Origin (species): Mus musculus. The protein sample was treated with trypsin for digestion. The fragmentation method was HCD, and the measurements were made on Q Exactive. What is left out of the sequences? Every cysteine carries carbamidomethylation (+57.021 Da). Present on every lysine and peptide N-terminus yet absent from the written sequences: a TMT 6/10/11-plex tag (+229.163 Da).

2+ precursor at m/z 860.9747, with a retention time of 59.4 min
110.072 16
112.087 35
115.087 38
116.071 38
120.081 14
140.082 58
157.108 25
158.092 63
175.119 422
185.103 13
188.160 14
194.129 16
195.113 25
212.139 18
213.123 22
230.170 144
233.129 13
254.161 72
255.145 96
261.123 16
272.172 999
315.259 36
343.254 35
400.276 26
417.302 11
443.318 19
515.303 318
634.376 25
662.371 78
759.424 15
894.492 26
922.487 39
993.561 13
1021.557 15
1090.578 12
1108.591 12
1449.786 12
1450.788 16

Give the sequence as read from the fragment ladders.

The precursor sits at m/z 860.9747 with charge 2+, so the neutral mass is 1719.935 Da.

The b ladder begins at 1.007 (a proton) and is read from the N-terminus:
b1 343.254: +342.247 = L/I with the terminal +229.16
b2 400.276: +57.022 = G
b3 515.303: +115.027 = D
b4 662.371: +147.068 = F
b5 759.424: +97.053 = P
b6 922.487: +163.063 = Y
b7 1021.557: +99.070 = V
b8 1108.591: +87.034 = S
b ion 1449.786: +341.195 = residues left unassigned
(MH+ - H2O) less the final b ion: 253.15 = a mass that would fit P + R

Combined: LGDFPYVS<gap 341.195><gap 253.15>. These steps give only the mass of each gap. L is written for L/I.

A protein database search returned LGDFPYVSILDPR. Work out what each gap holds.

ILD accounts for the 341.195 gap (calc. 341.195).
PR accounts for the 253.15 gap (calc. 253.154).
Whole peptide: calculated 1719.940 Da, measured 1719.935.

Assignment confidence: almost certain
Explained peaks:
- y2, 272.172
- y1, 175.119
- b3, 515.303
- whole tag, 230.170
- y2-NH3, 255.145
- b4, 662.371
- y2-H2O, 254.161
- y1-NH3, 158.092
- b6, 922.487
- a1, 315.259
- immonium R-NH3, 112.087
- b1, 343.254
- b2, 400.276
- a6, 894.492
- y1-H2O, 157.108
- a4, 634.376
- internal-PY, 261.123
- b11 13C, 1450.788
- b7, 1021.557
- b5, 759.424
- immonium F, 120.081
- internal-PY-CO, 233.129
- a7, 993.561
- b8, 1108.591
- b11, 1449.786
- b8-H2O, 1090.578